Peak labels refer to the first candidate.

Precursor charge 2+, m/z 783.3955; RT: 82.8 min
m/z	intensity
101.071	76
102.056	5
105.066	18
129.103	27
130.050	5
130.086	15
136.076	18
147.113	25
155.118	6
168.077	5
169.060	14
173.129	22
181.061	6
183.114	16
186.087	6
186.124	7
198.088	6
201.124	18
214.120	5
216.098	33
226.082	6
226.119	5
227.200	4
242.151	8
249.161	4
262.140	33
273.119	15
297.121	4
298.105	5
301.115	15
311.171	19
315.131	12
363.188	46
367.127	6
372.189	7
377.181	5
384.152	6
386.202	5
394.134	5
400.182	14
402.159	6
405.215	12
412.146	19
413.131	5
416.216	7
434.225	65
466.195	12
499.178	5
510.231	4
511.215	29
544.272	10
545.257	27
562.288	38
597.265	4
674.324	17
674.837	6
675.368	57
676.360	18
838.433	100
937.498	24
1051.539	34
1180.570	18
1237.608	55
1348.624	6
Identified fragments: [(147.113, "y1"), (262.140, "y2"), (363.188, "y3"), (434.225, "y4"), (562.288, "y5"), (675.368, "y6"), (838.433, "y7"), (937.498, "y8"), (1051.539, "y9"), (1237.608, "y11"), (201.124, "b2"), (386.202, "b4"), (129.103, "y1-18"), (130.086, "y1-17"), (416.216, "y4-18"), (544.272, "y5-18"), (545.257, "y5-17"), (674.324, "y12-18^2+"), (183.114, "b2-18"), (311.171, "b3-18"), (173.129, "a2"), (186.087, "internal QG"), (186.124, "internal NV-28"), (198.088, "internal SQ-18"), (214.120, "internal NV"), (216.098, "internal SQ"), (242.151, "internal LQ"), (273.119, "internal SQG"), (297.121, "internal QGE-18"), (301.115, "internal GEN"), (315.131, "internal QGE"), (377.181, "internal NVY"), (400.182, "internal GENV"), (402.159, "internal SQGE"), (405.215, "internal YLQ"), (101.071, "imm(Q)"), (102.056, "imm(E)"), (136.076, "imm(Y)")]
Best hit: LSQGENVYLQATDK, 99%
Mods: none; Formula: C67H108N18O25; Calculated monoisotopic mass: 1564.7733 Da; Mass error: +2.0 ppm; Explained intensity: 80%; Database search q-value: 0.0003; Order not fixed by the main ion series: L1-S2

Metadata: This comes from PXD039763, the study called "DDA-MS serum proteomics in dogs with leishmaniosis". Material from Canis lupus familiaris was analysed. The sample: material: serum; extract: SCX elution 100 mM NH4HCO3. The digestion used trypsin. The measurements were made on Q Exactive.